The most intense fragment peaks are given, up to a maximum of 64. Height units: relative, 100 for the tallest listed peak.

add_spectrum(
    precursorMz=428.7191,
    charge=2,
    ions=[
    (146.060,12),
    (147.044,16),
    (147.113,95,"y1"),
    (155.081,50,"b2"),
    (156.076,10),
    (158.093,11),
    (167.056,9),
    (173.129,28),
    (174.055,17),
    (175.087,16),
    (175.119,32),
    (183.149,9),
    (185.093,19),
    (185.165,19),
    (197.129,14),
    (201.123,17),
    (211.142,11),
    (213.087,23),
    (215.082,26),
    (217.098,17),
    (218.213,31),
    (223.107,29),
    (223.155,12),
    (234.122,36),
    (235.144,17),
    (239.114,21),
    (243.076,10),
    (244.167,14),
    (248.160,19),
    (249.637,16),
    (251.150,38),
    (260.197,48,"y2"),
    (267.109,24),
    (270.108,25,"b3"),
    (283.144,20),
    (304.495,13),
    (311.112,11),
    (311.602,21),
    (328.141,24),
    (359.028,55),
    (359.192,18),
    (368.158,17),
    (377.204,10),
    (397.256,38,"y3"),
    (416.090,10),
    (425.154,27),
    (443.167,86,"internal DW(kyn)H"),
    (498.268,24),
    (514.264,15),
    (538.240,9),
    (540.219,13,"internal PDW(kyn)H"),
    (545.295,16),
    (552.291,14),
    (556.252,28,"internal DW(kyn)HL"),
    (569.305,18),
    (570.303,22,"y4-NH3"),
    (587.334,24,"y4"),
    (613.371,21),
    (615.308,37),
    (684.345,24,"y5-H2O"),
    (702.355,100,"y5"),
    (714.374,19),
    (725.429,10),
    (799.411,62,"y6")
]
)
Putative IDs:
1. GPDW(kyn)HLK	probable, 90%
Modifications: oxidation to kynurenine on W4 | Formula: C39H57N11O11 | Theoretical neutral mass: 855.4239 Da | Error: -0.3 ppm | Share of listed intensity explained: 39% | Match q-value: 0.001 | From protein: Neuroblast differentiation-associated protein AHNAK (AHNAK, Q09666) | Organism: Homo sapiens

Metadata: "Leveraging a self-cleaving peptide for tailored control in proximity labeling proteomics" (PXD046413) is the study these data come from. The sample material stems from Homo sapiens. Experimental condition: material: cells; extract: streptavidin pull-down of biotinylated proteins. The sample was digested using trypsin. The instrument in this experiment was Q Exactive HF. The peak lists were processed by MaxQuant, which moves fragments of known charge to their 1+ m/z.